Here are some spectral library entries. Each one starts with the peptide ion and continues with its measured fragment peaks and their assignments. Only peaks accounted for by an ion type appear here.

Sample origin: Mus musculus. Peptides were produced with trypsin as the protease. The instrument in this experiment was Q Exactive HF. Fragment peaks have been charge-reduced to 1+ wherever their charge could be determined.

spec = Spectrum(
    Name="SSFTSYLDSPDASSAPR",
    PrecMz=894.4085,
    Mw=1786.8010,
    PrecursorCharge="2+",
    peak_list=[
    (120.081, 100, "imm(F)"),
    (1002.450, 64, "y10"),
    (800.391, 51, "y8"),
    (887.423, 48, "y9"),
    (1115.536, 42, "y11"),
    (304.129, 33, "b3-H2O"),
    (588.311, 21, "y6"),
    (159.077, 21, "AS internal"),
    (136.076, 19, "imm(Y)"),
    (272.172, 17, "y2"),
    (1278.597, 17, "y12"),
    (405.177, 16, "b4-H2O"),
    (249.124, 14, "FT internal"),
    (1365.631, 12, "y13"),
    (430.241, 11, "y4"),
    (517.274, 7, "y5"),
    (423.188, 7, "b4"),
    (131.082, 6, "AS-CO internal"),
    (343.210, 6, "y3"),
    (492.209, 6, "b5-H2O"),
    (322.140, 5, "b3"),
    (175.071, 5, "b2"),
    (251.103, 5, "SY internal"),
    (175.119, 5, "y1")
]
)
Probability: 99%